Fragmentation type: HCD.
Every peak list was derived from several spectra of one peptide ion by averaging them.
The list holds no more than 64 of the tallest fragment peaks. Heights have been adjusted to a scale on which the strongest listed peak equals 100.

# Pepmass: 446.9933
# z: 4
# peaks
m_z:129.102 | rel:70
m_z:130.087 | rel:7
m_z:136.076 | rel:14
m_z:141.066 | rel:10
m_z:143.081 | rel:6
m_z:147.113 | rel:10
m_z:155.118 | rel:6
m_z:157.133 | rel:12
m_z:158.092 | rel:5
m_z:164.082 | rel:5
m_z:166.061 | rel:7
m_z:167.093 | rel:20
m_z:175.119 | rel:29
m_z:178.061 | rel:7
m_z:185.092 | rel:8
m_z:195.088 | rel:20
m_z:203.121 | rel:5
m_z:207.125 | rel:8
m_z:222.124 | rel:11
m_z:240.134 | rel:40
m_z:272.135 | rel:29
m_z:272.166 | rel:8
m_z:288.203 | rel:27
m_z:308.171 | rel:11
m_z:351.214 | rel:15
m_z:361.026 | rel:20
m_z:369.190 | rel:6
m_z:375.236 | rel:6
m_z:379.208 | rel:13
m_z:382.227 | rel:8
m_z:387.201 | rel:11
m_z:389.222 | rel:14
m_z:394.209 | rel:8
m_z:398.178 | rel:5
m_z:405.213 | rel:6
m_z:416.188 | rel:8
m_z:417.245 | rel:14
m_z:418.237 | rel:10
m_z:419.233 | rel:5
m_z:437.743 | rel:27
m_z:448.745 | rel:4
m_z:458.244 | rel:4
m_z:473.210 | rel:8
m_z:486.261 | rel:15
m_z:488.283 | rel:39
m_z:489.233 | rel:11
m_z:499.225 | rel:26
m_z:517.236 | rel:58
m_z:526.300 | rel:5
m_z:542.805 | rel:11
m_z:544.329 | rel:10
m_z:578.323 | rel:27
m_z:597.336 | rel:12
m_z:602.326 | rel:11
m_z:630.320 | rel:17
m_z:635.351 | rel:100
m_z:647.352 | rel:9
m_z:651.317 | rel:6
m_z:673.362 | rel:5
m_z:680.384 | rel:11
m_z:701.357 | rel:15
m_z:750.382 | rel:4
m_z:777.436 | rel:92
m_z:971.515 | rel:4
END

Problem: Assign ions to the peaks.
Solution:
mz,ion
175.119,y_1 +R
375.236,y_3 +TV
272.166,y_5++ +PA
680.384,y_6 +H
777.436,y_7 +P
389.222,y_7++
971.515,y_9 +GH
486.261,y_9++
542.805,y_10++ +I
578.323,y_11++ +A
379.208,y_15++++
272.135,b_2 +RN[Deamidated]
416.188,b_4 +GS
517.236,b_5 +T
630.320,b_6 +I
701.357,b_7 +A
158.092,y_1-NH3
526.300,y_5-NH3
448.745,y_8-H2O++
398.178,b_4-H2O
499.225,b_5-H2O
489.233,a_5
602.326,a_6
673.362,a_7
308.171,internal IGH

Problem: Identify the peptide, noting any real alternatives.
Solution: RN[Deamidated]GSTIAIGHPHPATVR
Chance of being right: 0.99